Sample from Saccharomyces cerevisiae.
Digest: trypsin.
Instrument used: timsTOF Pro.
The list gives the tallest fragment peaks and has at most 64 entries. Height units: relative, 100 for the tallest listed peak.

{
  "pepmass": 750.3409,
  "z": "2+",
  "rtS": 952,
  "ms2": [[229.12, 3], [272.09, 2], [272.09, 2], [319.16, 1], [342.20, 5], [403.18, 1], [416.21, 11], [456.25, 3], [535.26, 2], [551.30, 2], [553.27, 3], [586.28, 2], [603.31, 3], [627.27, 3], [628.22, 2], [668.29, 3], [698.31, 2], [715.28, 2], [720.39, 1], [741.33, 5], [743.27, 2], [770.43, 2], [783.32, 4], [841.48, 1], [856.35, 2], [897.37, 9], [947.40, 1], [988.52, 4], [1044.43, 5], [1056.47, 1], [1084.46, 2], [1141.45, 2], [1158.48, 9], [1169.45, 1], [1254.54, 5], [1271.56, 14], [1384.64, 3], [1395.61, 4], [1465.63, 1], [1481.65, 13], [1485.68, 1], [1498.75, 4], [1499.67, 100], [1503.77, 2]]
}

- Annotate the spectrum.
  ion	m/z
b(2)+	229.12
y(3)+	319.16
b(3)+	342.20
y(4)+	416.21
b(4)+	456.25
y(5)-H2O+	535.26
y(5)+	553.27
b(5)-NH3+	586.28
b(5)+	603.31
y(11)-H2O++	627.27
y(6)+	668.29
precursor-H2O++	741.33
y(7)+	783.32
y(8)+	897.37
b(8)+	947.40
y(9)+	1044.43
a(9)+	1056.47
b(9)+	1084.46
y(10)-NH3+	1141.45
y(10)+	1158.48
y(11)-NH3+	1254.54
y(11)+	1271.56
y(12)+	1384.64
precursor+	1499.67

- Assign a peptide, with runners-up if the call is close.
  DLLNFNDDHPDGK
Match confidence: secure